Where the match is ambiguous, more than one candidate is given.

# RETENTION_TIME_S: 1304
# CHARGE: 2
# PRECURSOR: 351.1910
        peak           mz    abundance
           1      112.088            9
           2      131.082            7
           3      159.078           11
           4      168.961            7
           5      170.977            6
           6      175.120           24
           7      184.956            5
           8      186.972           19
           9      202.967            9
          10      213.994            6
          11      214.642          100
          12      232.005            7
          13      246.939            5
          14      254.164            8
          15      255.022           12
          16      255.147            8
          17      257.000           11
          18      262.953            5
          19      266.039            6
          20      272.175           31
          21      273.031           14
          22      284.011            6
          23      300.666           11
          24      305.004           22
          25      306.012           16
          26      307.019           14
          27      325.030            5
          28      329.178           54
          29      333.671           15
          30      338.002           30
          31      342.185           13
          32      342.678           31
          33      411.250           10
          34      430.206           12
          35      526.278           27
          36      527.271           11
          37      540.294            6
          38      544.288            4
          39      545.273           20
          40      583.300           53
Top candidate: TGDRPR [0.95]
Modifications: none
Formula: C27H48N12O10
Calculated monoisotopic mass: 700.3616 Da
Precursor error: +8.3 ppm
Intensity explained: 38%
Order taken from the database: D3-R4
Identified fragments:
- y1 +R, 175.120
- y2 +P, 272.175
- y5^2+ +GDR, 300.666
- b2 +TG, 159.078
- b4 +DR, 430.206
- y2-H2O, 254.164
- y2-NH3, 255.147
- y3-NH3, 411.250
- y4-NH3, 526.278
- y5-NH3, 583.300
- a2, 131.082
- precursor-H2O^2+, 342.185
- precursor-NH3^2+, 342.678
- R-NH3 immonium, 112.088

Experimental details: The analysed material came from Homo sapiens. Proteolysis: trypsin. MS/MS fragmentation: HCD.